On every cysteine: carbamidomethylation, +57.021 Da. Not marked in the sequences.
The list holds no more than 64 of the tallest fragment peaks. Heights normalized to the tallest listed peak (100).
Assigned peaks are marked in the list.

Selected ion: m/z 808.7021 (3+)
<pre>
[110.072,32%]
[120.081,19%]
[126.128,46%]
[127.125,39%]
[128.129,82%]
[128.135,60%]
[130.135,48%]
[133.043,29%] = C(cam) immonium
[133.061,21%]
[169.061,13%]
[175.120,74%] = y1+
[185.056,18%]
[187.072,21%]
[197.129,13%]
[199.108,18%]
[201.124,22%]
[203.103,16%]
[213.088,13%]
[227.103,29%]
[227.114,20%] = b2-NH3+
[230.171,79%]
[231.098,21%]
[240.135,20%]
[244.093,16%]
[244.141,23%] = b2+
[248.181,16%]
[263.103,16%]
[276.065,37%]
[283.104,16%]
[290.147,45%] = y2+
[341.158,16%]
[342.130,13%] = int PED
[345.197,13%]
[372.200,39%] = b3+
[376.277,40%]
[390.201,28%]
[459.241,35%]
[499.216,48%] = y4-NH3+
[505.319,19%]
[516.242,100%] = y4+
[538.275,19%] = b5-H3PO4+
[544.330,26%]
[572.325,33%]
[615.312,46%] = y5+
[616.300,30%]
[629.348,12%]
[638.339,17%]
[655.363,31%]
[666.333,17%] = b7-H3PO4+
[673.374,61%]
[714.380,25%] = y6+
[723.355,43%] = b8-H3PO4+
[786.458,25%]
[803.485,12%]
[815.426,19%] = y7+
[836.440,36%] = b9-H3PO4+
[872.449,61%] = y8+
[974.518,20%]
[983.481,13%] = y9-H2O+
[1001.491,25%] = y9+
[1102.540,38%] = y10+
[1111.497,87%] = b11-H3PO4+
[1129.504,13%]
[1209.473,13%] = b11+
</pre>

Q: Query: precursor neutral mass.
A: 2423.084 Da, where the mass equals 3 times (m/z − 1.00728).

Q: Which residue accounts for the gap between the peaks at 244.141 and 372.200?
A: The peaks are 128.059 apart, matching glutamine (Q) with residue mass 128.059.

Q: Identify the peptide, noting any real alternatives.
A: SRQPS(+79.97)GAGLCDITEGTVVPEDR
Confidence: firm, 98%

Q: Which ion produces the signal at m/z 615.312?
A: What appears at m/z 615.312 is y5+, namely the last 5 residues (VPEDR), charge 1+.

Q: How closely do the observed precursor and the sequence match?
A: A theoretical m/z of 808.7002 puts the error at +2.3 ppm.

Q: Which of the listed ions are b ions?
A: b2, b3 and b11.